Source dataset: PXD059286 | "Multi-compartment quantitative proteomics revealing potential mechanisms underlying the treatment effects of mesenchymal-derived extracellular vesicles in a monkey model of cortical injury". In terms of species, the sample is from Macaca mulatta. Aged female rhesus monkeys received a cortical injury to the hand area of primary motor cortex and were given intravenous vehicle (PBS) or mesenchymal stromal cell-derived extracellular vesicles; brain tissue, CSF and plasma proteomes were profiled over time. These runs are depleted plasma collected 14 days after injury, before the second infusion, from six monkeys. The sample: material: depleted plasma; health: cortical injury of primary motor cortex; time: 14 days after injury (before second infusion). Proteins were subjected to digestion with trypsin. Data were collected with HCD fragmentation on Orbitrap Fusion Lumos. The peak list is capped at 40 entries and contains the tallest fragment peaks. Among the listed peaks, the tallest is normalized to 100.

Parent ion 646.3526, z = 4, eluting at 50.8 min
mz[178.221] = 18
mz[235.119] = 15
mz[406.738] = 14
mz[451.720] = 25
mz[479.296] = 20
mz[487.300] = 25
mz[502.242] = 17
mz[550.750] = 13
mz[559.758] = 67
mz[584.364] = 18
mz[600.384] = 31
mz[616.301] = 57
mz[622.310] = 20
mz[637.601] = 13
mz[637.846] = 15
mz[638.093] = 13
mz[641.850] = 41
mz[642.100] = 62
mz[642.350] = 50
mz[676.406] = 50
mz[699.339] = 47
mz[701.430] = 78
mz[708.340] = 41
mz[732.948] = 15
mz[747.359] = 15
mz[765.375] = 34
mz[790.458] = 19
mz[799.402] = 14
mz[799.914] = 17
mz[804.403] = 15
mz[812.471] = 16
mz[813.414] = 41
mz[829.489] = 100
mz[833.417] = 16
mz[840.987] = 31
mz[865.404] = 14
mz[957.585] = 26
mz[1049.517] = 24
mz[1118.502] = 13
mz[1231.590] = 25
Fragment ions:
y(4): 487.300
y(5): 600.384
y(6): 701.430
y(7): 829.489
y(8): 957.585
y(8)^2: 479.296
y(10)^2: 584.364
y(12)^2: 676.406
y(13)^2: 732.948
y(14)^2: 790.458
y(15)^2: 840.987
b(6): 765.375
b(7)^2: 451.720
b(8)^2: 502.242
b(9): 1118.502
b(9)^2: 559.758
b(10): 1231.590
b(10)^2: 616.301
b(12)^2: 708.340
b(14)^2: 813.414
y(7)-17: 812.471
y(7)-17^2: 406.738
b(6)-18: 747.359
b(9)-18^2: 550.750
b(12)-18^2: 699.339
b(14)-18^2: 804.403
p-18^4: 641.850
p-17^4: 642.100
p-17^4 isotope: 642.350
Best match: FRC[+57.0215]TVTHTDLPSPLKQTISRPK
P(correct): 99%
Mods: carbamidomethylation on C3 | Elemental formula: C113H188N34O33S | Precursor mass error: +0.5 ppm | Share of listed intensity explained: 85% | Bonds covered: 11 of 21 | Order taken from the database: F1-T6, P11-S12, P13-L14, S19-K22